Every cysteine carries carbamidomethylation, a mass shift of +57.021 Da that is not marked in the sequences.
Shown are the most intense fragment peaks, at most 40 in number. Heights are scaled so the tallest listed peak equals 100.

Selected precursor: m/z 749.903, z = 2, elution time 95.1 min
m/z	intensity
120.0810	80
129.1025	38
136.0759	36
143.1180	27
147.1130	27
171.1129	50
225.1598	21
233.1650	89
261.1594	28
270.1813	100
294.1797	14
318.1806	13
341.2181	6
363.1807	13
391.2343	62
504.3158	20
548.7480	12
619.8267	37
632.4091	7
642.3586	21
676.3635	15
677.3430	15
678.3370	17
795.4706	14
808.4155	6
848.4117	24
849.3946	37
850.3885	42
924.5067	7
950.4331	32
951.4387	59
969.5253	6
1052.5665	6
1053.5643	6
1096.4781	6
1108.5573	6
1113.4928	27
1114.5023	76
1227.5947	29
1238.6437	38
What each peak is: 147.1130: y1 +K, 294.1797: y2 +F, 391.2343: y3 +P, 504.3158: y4 +L, 632.4091: y5 +K, 795.4706: y6 +Y, 924.5067: y7 +E, 1052.5665: y8 +Q, 1238.6437: y10 +GE, 619.8267: y10^2, 676.3635: y11^2 +I, 261.1594: b2 +FI, 318.1806: b3 +G, 1108.5573: b9, 129.1025: y1-H2O, 849.3946: b7-H2O, 233.1650: a2, 143.1180: int IG-CO, 171.1129: int IG, 120.0810: F immonium, 136.0759: Y immonium, 1053.5643: y8 M+1
Sequence: FIGEQEYKLPFK
Probability: 99%
Elemental formula: C73H107N15O19 | Bonds covered: 11 of 11 | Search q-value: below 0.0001 | Source protein: Galectin (lec-5, G5EFI4) | Precursor neutral mass: 1497.791 Da | Order not fixed by the main ion series: none

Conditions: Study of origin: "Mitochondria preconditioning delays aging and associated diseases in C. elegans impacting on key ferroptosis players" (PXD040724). Sample from Caenorhabditis elegans. Enzymatic digestion was performed using trypsin. Run on Q Exactive.